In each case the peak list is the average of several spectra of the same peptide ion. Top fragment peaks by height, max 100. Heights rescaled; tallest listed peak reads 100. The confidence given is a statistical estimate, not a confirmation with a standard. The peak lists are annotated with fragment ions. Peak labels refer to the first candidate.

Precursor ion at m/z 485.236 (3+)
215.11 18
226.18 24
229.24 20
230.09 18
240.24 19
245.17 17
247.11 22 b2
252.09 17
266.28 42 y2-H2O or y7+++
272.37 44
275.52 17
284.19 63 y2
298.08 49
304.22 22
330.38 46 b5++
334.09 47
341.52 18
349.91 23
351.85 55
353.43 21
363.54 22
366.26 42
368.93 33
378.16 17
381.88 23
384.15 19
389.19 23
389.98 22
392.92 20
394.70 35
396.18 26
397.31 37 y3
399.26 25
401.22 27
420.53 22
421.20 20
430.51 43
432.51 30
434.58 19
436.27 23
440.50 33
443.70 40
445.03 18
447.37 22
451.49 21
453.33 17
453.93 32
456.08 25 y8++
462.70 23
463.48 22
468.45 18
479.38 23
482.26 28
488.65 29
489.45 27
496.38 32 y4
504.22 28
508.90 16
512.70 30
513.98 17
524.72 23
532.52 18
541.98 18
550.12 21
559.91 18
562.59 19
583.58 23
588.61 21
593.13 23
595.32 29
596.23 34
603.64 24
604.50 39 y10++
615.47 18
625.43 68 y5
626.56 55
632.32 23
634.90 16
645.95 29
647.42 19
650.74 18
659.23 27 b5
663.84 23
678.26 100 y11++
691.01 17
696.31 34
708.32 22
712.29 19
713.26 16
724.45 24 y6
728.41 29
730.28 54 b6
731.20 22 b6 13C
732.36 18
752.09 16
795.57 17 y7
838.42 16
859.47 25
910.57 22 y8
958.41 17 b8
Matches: {"VM[Oxidation]C[Carbamidomethyl]HDAVEVLHK": "99%"}
PTMs: oxidation on M2 and carbamidomethylation on C3 | Molecular formula: C61H100N18O19S2 | Monoisotopic mass: 1452.6854 Da | Share of listed intensity explained: 24% | Bonds covered: 9 of 11 | Source protein: tRNA (guanine-N(7)-)-methyltransferase (trmB, P0A8I5) | Residues: 117-128 | Taxon: Escherichia coli

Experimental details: The sample analysed here came from Escherichia coli. Fragmentation method: HCD. Expect fragment mass errors of up to 0.5 m/z.